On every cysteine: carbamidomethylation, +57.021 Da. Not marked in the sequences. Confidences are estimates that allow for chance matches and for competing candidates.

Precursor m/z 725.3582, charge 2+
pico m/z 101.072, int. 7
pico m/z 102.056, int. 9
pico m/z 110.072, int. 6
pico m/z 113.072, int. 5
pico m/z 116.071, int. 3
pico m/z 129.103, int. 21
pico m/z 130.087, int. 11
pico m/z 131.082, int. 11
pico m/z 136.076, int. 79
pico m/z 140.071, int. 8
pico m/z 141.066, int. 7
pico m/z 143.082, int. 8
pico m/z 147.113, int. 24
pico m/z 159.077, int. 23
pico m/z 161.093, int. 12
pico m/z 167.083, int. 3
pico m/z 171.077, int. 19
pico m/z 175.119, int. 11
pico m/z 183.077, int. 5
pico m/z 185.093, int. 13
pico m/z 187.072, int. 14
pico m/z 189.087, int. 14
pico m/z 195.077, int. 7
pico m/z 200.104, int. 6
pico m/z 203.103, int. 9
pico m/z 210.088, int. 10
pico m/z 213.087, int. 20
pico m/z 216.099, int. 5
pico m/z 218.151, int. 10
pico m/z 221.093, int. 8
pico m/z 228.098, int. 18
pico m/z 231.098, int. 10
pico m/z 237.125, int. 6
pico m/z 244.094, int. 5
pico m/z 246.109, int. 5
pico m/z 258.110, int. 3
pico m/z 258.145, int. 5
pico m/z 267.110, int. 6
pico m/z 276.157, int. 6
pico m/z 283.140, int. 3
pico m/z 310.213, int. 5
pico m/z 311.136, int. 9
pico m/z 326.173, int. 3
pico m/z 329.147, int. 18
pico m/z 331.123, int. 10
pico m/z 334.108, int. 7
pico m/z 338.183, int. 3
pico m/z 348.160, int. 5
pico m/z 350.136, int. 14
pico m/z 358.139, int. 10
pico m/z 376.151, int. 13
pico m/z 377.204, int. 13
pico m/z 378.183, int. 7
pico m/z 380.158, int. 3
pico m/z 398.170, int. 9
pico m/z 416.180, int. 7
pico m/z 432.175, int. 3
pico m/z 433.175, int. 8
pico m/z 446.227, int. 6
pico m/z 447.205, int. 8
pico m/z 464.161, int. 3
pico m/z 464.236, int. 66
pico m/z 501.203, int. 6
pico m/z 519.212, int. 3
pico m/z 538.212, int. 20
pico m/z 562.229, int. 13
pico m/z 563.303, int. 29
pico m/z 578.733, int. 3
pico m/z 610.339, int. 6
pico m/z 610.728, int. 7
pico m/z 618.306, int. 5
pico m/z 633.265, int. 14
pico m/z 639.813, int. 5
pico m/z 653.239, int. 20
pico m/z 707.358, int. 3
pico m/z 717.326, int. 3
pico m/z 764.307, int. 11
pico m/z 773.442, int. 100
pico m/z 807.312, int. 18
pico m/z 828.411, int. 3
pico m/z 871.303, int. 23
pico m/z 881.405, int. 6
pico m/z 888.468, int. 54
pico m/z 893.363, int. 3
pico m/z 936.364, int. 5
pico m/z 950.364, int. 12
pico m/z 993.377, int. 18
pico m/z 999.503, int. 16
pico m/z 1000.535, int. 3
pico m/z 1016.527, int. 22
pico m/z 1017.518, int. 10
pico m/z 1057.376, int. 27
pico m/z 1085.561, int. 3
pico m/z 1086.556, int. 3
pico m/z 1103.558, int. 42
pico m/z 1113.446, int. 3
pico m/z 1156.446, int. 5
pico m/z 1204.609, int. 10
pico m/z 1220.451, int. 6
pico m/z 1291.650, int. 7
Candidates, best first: {"GTSTSQDPIVSTEK": 0.99}
Mods: none | Mass error: +1.6 ppm | Matched intensity: 55% | Precursor neutral mass: 1448.702 Da | Order not shown by the fragments: G1-T2, P8-I9
Matched peaks: 147.113: y1 +K, 276.157: y2 +E, 377.204: y3 +T, 464.236: y4 +S, 563.303: y5 +V, 773.442: y7 +PI, 888.468: y8 +D, 1016.527: y9 +Q, 1103.558: y10 +S, 1204.609: y11 +T, 1291.650: y12 +S, 159.077: b2 +GT, 246.109: b3 +S, 129.103: y1-H2O, 130.087: y1-NH3, 258.145: y2-H2O, 446.227: y4-H2O, 447.205: y4-NH3, 999.503: y9-NH3, 141.066: b2-H2O, 228.098: b3-H2O, 329.147: b4-H2O, 416.180: b5-H2O, 131.082: a2, 161.093: int TS-CO, 171.077: int TS-H2O, 185.093: int DP-CO, 189.087: int TS, 203.103: int TE-CO, 213.087: int DP, 216.099: int SQ, 231.098: int TE, 244.094: int QD, 310.213: int PIV, 326.173: int DPI, 331.123: int SQD, 432.175: int TSQD, 101.072: Imm-Q, 102.056: Imm-E

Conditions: Material from Homo sapiens was analysed. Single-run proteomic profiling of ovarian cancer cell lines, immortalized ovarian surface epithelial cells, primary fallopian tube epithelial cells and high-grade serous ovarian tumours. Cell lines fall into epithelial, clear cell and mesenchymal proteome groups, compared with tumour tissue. The peptides result from digestion with trypsin. Peptide fragmentation: HCD.